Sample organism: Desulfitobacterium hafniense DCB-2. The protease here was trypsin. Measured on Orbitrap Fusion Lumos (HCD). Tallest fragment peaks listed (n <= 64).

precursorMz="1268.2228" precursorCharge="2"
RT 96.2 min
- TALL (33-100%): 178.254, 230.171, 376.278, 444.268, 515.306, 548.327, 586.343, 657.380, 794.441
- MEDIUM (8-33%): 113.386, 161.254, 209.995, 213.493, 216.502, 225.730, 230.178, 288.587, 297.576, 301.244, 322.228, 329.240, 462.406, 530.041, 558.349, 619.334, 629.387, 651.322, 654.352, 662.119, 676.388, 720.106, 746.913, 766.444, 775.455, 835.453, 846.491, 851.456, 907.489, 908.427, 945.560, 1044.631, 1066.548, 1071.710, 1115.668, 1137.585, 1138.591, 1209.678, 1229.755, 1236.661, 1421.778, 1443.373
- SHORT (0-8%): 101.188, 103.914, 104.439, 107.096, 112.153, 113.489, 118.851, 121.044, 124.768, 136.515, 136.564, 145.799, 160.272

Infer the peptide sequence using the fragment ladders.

In neutral form, the 2+ precursor at m/z 1268.2228 has a mass of 2534.431 Da.

y ions read from the C-terminal end; the starting point is water plus a proton (19.018):
y1 376.278: +357.260 = K(+229.16)
y3 548.327: +172.049 = perhaps D + G (order unknown)
y4 676.388: +128.061 = Q
y5 775.455: +99.067 = V
y6 846.491: +71.036 = A
y7 945.560: +99.069 = V
y8 1044.631: +99.071 = V
y9 1115.668: +71.037 = A
Spacing between the final y ion and MH+: 1419.77 = a gap (residues unknown)

Reading from the N-terminal end, the b series starts at a proton (1.007):
b1 329.240: +328.233 = V with the terminal +229.16
b2 444.268: +115.028 = D
b3 515.306: +71.038 = A
b4 586.343: +71.037 = A
b5 657.380: +71.037 = A
b6 794.441: +137.061 = H
b7 851.456: +57.015 = G
b9 1066.548: +215.092 = perhaps N + T, or Q + S (order unknown)
b10 1137.585: +71.037 = A
b11 1236.661: +99.076 = V

From b 1236.661, y 1115.668 and the neutral mass: 184.12 = perhaps A + L/I (order unknown)

These steps get as far as [+229.1629]-VDAAAHG[215.092 Da]AV[184.12 Da]AVVAVQ[172.049 Da]K[+229.1629], leaving the gaps open.

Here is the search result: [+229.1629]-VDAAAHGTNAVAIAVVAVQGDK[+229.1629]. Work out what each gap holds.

215.092 = TN (calculated 215.091)
184.12 = AI (calculated 184.121)
172.049 = GD (calculated 172.048)
Peptide mass: 2534.422 Da (calculated).

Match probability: 99%
Interpreted peaks: 376.278 -> y1; 548.327 -> y3; 676.388 -> y4; 775.455 -> y5; 846.491 -> y6; 945.560 -> y7; 1044.631 -> y8; 1115.668 -> y9; 329.240 -> b1; 444.268 -> b2; 515.306 -> b3; 586.343 -> b4; 657.380 -> b5; 794.441 -> b6; 851.456 -> b7; 1066.548 -> b9; 1137.585 -> b10; 1236.661 -> b11; 654.352 -> b12++; 301.244 -> a1; 558.349 -> a4; 629.387 -> a5; 766.444 -> a6; 230.171 -> whole tag